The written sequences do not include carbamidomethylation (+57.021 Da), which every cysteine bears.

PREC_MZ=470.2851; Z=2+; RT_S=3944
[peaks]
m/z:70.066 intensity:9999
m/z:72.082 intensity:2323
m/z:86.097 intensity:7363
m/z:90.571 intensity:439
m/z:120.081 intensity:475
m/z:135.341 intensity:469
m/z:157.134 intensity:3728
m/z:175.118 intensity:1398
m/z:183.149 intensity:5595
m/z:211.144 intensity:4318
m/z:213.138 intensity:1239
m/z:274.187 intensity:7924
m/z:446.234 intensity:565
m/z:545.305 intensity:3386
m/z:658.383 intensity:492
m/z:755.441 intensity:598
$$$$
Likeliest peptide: ALPLVGDVR, moderate / ALPIVGDVR, very low
Ion assignments, assuming the first:
mz,ion
70.066,imm. P
274.187,y(2)
86.097,imm. L/I
183.149,internal LP-28
211.144,internal LP
157.134,a(2)
545.305,y(5)
72.082,imm. V
175.118,y(1)
755.441,y(7)
446.234,y(4)
658.383,y(6)

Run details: The sample was prepared from Microbacterium sp. LEw-1055. Sample conditions: strain: Viu22. Protease for the digest: trypsin. These spectra were measured on Q Exactive HF.